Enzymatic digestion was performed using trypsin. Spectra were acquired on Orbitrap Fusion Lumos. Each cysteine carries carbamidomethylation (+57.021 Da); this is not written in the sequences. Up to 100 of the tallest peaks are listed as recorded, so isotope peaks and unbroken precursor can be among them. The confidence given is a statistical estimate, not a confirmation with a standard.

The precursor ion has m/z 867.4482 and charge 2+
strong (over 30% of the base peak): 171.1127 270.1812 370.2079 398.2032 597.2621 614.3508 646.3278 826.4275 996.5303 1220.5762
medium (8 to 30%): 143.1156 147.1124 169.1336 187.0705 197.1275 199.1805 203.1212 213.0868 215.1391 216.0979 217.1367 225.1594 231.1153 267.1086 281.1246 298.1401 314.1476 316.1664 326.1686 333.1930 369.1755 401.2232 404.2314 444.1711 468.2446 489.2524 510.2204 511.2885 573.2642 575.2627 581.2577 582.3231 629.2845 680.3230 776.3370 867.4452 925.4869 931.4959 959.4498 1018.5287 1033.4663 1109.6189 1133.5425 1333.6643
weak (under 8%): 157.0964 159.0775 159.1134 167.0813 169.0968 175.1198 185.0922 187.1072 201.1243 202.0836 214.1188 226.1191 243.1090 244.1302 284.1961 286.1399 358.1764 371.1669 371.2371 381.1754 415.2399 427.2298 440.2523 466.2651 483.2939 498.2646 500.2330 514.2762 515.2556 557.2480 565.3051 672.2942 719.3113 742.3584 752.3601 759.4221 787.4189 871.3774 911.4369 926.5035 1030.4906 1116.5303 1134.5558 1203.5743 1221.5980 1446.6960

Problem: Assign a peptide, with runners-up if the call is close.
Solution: AVVMLSN[Deamidated]STAINQAWK
Estimated confidence: near certain

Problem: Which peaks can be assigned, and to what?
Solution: [(143.1156, "a(2)+"), (147.1124, "y(1)+"), (171.1127, "b(2)+"), (270.1812, "b(3)+"), (314.1476, "NQA internal"), (316.1664, "y(2)-NH3+"), (333.1930, "y(2)+"), (401.2232, "b(4)+"), (404.2314, "y(3)+"), (427.2298, "AINQ internal"), (514.2762, "y(4)-H2O+"), (515.2556, "y(4)-NH3+"), (646.3278, "y(5)+"), (759.4221, "y(6)+"), (867.4452, "precursor++"), (931.4959, "y(8)+"), (1018.5287, "y(9)+"), (1116.5303, "y(10)-NH3+"), (1133.5425, "y(10)+"), (1134.5558, "y(10)+ iso1"), (1203.5743, "y(11)-NH3+"), (1220.5762, "y(11)+"), (1333.6643, "y(12)+"), (1446.6960, "y(13)-H2O+")]

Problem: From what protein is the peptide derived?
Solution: Tubulin/FtsZ 2-layer sandwich domain-containing protein (g.28700, A0A1B6FP45, Cuerna arida), residues 225 to 240 (shared; other genes: 1).

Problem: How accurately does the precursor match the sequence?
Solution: Computed m/z 867.4482, giving 0.0 ppm error.

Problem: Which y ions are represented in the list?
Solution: y1, y2, y3, y5, y6, y8, y9, y10, y11 and y12.

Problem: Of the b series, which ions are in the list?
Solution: b2, b3 and b4.